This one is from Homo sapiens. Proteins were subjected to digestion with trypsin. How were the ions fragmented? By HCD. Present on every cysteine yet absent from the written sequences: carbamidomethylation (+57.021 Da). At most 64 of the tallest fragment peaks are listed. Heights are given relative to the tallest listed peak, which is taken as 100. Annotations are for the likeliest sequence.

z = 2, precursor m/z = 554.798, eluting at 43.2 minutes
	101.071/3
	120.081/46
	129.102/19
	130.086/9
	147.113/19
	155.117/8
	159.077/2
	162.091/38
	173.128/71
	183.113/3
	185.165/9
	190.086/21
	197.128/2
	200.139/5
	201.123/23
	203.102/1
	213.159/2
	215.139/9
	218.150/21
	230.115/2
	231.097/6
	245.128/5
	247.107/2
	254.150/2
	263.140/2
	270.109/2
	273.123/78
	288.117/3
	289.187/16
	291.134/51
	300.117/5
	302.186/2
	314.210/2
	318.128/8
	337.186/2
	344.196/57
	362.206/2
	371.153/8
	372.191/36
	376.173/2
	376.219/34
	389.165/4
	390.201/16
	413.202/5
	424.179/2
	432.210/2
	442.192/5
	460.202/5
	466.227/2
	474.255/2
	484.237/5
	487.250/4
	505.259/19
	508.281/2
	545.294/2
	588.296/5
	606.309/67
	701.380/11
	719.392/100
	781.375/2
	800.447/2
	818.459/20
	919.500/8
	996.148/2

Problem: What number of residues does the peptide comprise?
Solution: Residue count: 10.

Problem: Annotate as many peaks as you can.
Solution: 147.113 [y1 +K], 218.150 [y2 +A], 289.187 [y3 +A], 376.219 [y4 +S], 505.259 [y5 +E], 606.309 [y6 +T], 719.392 [y7 +L], 818.459 [y8 +V], 919.500 [y9 +T], 190.086 [b1 +[+42.0106]-F], 291.134 [b2 +T], 390.201 [b3 +V], 129.102 [y1-H2O], 130.086 [y1-NH3], 200.139 [y2-H2O], 201.123 [y2-NH3], 487.250 [y5-H2O], 588.296 [y6-H2O], 701.380 [y7-H2O], 800.447 [y8-H2O], 273.123 [b2-H2O], 372.191 [b3-H2O], 162.091 [a1], 263.140 [a2], 362.206 [a3], 159.077 [internal SA], 185.165 [internal VL-CO], 197.128 [internal LT-H2O], 203.102 [internal TE-CO], 213.159 [internal VL], 215.139 [internal LT], 230.115 [internal SAA], 231.097 [internal TE], 270.109 [internal ESA-H2O], 288.117 [internal ESA], 300.117 [internal TES-H2O], 318.128 [internal TES], 389.165 [internal TESA], 120.081 [immonium F]

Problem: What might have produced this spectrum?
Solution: [+42.0106]-FTVLTESAAK, probability 99%

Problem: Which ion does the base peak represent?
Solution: The signal at m/z 719.392 corresponds to y7, namely the last 7 residues (LTESAAK), charge 1+.

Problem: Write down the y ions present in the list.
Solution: y1, y2, y3, y4, y5, y6, y7, y8 and y9.